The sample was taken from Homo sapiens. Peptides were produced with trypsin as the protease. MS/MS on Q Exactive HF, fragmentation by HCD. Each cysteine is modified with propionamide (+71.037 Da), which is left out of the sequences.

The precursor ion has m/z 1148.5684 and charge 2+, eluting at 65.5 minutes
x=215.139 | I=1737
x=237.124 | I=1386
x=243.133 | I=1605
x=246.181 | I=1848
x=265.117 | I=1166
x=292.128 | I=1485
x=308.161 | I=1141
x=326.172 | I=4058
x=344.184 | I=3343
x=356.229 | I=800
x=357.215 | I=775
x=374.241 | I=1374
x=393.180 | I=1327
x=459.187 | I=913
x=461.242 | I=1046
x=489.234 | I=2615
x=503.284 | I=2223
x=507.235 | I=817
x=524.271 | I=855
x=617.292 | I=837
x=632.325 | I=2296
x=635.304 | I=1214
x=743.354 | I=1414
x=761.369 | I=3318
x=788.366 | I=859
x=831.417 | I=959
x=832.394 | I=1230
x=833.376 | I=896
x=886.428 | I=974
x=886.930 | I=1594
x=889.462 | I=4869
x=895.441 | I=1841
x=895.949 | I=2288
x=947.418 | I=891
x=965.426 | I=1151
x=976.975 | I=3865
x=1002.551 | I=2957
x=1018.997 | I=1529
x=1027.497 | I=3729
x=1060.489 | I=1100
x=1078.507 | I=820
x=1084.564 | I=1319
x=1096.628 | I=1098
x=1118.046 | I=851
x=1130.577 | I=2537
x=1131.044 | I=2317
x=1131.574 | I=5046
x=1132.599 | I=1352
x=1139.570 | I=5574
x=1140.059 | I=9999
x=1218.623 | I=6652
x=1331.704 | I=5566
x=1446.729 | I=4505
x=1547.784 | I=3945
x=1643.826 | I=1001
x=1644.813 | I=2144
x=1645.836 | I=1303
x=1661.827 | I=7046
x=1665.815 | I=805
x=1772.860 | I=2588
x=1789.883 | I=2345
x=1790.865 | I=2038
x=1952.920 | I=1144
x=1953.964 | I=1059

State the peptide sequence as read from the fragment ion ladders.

Given a precursor m/z of 1148.5684 and a charge of 2+, the neutral mass equals 2295.122 Da.

Reading from the C-terminal end, the y series starts at water plus a proton (19.018):
y2 246.181: +227.163 = maybe K + V; order not shown
y3 374.241: +128.060 = Q
y4 503.284: +129.043 = E
y5 632.325: +129.041 = E
y6 761.369: +129.044 = E
y7 889.462: +128.093 = K
y8 1002.551: +113.089 = L/I
y9 1131.574: +129.023 = E
y10 1218.623: +87.049 = S
y11 1331.704: +113.081 = L/I
y12 1446.729: +115.025 = D
y13 1547.784: +101.055 = T
y14 1661.827: +114.043 = N
y15 1789.883: +128.056 = Q
From the final y ion to the full peptide (MH+): 506.25 = an open gap

b ladder, starting at 1.007 for a proton, read from the N-terminus:
b2 243.133: +242.126 = maybe E + L/I, or K + N; order not shown
b3 344.184: +101.051 = T
b5 635.304: +291.120 = maybe Q + Y; order not shown
b? 965.426: +330.122 = an open gap
b? 1078.507: +113.081 = L/I

Joining the ladders at b 344.184 and y 1789.883: 163.07 = Y

What the steps support is [242.126 Da]TYQNTDLSELKEEEQ[227.163 Da]; they leave the rest open. Each L may be isoleucine.

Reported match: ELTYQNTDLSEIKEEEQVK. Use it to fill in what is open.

- EL: calculated 242.127, observed 242.126
- VK: calculated 227.163, observed 227.163
The peptide's calculated mass is 2295.112 Da.

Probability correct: 0.99
Peak identities: precursor-NH3 2+ at 1140.059, y14 at 1661.827, y10 at 1218.623, precursor-H2O 2+ at 1139.570, y11 at 1331.704, y9 at 1131.574, y7 at 889.462, y12 at 1446.729, b3-H2O at 326.172, y13 at 1547.784, y16 2+ at 976.975, y17 2+ at 1027.497, b3 at 344.184, y6 at 761.369, y8 at 1002.551, b4-H2O at 489.234, y15-NH3 at 1772.860, y15 at 1789.883, y5 at 632.325, y15 2+ isotope at 895.949, y4 at 503.284, y14-NH3 at 1644.813, y2 at 246.181, y15 2+ at 895.441, a2 at 215.139, b2 at 243.133, y15-NH3 2+ at 886.930, y17-NH3 2+ at 1018.997, internal YQ at 292.128, y6-H2O at 743.354, internal TY-CO at 237.124, y3 at 374.241, internal TYQ at 393.180, b7-H2O at 832.394, b5 at 635.304, internal TY at 265.117, b8 at 965.426, y16 at 1952.920, b9-H2O at 1060.489, y14-H2O at 1643.826, y15-H2O 2+ at 886.428, y14 2+ at 831.417, internal QNTD at 459.187, b7-NH3 at 833.376, b8-H2O at 947.418, b5-H2O at 617.292, b9 at 1078.507, y3-H2O at 356.229, y3-NH3 at 357.215